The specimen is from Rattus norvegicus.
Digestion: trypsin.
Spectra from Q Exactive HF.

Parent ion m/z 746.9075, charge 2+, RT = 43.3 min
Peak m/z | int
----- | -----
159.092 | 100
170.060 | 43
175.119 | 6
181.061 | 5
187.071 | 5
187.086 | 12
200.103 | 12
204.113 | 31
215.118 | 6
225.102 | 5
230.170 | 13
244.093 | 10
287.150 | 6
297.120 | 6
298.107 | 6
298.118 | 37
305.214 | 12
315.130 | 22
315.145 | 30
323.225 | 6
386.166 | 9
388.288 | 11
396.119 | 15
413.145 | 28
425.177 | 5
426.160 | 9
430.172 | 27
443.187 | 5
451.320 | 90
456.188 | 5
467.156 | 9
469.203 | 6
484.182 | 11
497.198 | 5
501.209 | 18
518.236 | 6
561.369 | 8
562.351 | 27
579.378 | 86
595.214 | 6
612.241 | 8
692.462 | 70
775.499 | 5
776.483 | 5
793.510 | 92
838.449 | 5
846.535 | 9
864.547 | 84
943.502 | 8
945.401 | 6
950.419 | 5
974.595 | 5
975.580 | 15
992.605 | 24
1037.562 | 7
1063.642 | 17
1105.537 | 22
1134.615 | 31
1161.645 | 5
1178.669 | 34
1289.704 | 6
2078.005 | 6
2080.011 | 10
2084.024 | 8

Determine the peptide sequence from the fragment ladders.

Precursor at m/z 746.9075 and 2+, hence neutral mass 1491.800 Da.

y ladder from the C-terminus, baseline water + proton = 19.018:
y1 451.320: +432.302 = K(+304.21)
y2 579.378: +128.058 = Q
y3 692.462: +113.084 = L/I
y4 793.510: +101.048 = T
y5 864.547: +71.037 = A
y6 992.605: +128.058 = Q
y7 1063.642: +71.037 = A
y8 1178.669: +115.027 = D
MH+ - last y ion: 314.14 = a gap (could be Q + W, in either order)

b ions: N-terminus first, starting mass one proton (1.007):
b2 315.145: +314.138 = a gap (could be Q + W, in either order)
b3 430.172: +115.027 = D
b4 501.209: +71.037 = A

Combined: <gap 314.138>DAQATLQK(+304.21). These steps give only the mass of each gap. Read L as L or I.

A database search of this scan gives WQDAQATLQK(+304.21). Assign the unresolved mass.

The gap of 314.138 is WQ, calculated 314.138.
Whole peptide: calculated 1491.801 Da, measured 1491.800.

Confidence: 0.99
Labelled peaks: W immonium = 159.092, int. DA = 187.071, int. AQ = 200.103, int. QD = 244.093, a2 = 287.150, b2-NH3 = 298.118, whole tag = 305.214, int. QDA = 315.130, b2 = 315.145, int. DAQA = 386.166, b3-NH3 = 413.145, b3 = 430.172, int. QDAQ = 443.187, y1 = 451.320, b4-NH3 = 484.182, b4 = 501.209, y2-H2O = 561.369, y2-NH3 = 562.351, y2 = 579.378, b5-NH3 = 612.241, y3 = 692.462, y4-H2O = 775.499, y4-NH3 = 776.483, y4 = 793.510, y5-H2O = 846.535, y5 = 864.547, y6-H2O = 974.595, y6-NH3 = 975.580, y6 = 992.605, y7 = 1063.642, y8-NH3 = 1161.645, y8 = 1178.669, y9-NH3 = 1289.704